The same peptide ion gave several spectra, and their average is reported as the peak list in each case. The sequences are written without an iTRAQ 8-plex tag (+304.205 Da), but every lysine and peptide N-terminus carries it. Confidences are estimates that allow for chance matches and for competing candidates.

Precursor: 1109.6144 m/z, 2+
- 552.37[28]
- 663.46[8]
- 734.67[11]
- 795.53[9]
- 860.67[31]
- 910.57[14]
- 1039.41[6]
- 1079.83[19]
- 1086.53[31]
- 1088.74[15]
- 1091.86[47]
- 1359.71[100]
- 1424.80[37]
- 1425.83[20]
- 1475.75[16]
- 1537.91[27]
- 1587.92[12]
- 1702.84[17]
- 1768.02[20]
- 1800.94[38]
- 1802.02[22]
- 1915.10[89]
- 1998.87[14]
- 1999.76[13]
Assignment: LVNLDSWYELETK 0.99
Mods: only the fixed ones; Monoisotopic mass: 2217.2143 Da; Share of listed intensity explained: 53%; Backbone bonds with an ion: 8 of 12
Fragment assignments:
  1359.71 y8
  1800.94 y12
  1424.80 b9
  1086.53 y6
  552.37 y2
  1537.91 b10
  1802.02 y12 13C
  1425.83 b9 13C
  1768.02 b12
  1587.92 y10
  663.46 y3-H2O

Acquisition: The sample was taken from Arabidopsis thaliana. Fragmentation mode: CID. Expect fragment mass errors of up to 0.5 m/z.